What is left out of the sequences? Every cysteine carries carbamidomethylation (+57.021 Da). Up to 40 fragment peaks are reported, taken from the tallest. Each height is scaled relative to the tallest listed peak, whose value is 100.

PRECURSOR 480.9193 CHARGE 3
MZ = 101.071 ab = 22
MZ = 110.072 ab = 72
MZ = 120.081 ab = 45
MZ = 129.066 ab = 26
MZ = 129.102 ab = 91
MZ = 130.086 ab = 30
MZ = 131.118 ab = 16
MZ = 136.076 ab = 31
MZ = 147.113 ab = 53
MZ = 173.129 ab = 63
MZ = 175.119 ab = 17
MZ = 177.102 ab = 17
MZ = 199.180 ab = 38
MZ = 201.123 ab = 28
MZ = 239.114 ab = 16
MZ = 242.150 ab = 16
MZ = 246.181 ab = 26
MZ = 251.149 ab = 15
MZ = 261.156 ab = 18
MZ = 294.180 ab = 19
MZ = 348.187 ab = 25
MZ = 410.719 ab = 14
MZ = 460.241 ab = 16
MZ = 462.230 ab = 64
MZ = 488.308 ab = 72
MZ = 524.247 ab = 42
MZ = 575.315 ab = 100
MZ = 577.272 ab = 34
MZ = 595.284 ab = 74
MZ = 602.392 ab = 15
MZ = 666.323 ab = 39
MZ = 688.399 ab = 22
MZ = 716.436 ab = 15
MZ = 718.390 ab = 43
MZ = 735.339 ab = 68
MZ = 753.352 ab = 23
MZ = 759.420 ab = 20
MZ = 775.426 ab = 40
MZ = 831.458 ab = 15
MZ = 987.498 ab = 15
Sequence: HTLDGAASLLNSNK (firm, 99%)
Calculated monoisotopic mass: 1439.7369 Da; Mass error: -0.5 ppm; Share of listed intensity explained: 67%; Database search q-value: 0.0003; Protein match: MOB-like protein phocein (NEMVEDRAFT_v1g116750, A7SFW7); Species: Nematostella vectensis; Observed mass: 1439.736 Da; Stretches of unproven order: H1-T2, L3-G5
Annotation:
int. GA-28	101.071
imm H	110.072
int. GA	129.066
y1-18	129.102
y1-17	130.086
y1	147.113
int. SL-28	173.129
int. SL	201.123
b2	239.114
y2	261.156
y3	348.187
y4	462.230
b5	524.247
y5	575.315
b6-18	577.272
b6	595.284
b7	666.323
y6	688.399
b8-18	735.339
b8	753.352
y7	775.426

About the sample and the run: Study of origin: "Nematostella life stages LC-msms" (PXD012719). The material is from Nematostella vectensis. Peptides were generated by digestion with trypsin. The mass spectrometer was Q Exactive. Peaks come from MaxQuant's processed lists, in which most multiply charged fragments are given as 1+.